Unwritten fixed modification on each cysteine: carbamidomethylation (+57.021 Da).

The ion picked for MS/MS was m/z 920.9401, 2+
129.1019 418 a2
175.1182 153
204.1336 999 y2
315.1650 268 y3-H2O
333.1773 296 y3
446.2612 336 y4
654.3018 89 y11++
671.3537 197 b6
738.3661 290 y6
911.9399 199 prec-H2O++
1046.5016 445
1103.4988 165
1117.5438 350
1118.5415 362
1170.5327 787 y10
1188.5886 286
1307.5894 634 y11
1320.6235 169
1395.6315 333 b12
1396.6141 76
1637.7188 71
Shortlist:
1) VGLTYHSMVDYELEGK [probable, 90%]
Modified residues: none
Calculated mass: 1839.8713 Da
Error: -3.1 ppm
Explained intensity: 70%
Bond coverage: 6 of 15
From protein: Long-chain fatty acid transporter (PP_1689, Q88M85)
Residues whose order the peaks leave open: V1-Y5, S7-D10, Y11-E12, G15-K16

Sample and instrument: The origin of the sample is Pseudomonas putida KT2440. The sample: strain: PaW85 (KT2440 isogenic); material: whole cells; genotype: wild type; medium: M9 glucose + casamino acids; time: mid-log phase. Protease used: trypsin. MS used: LTQ Orbitrap XL.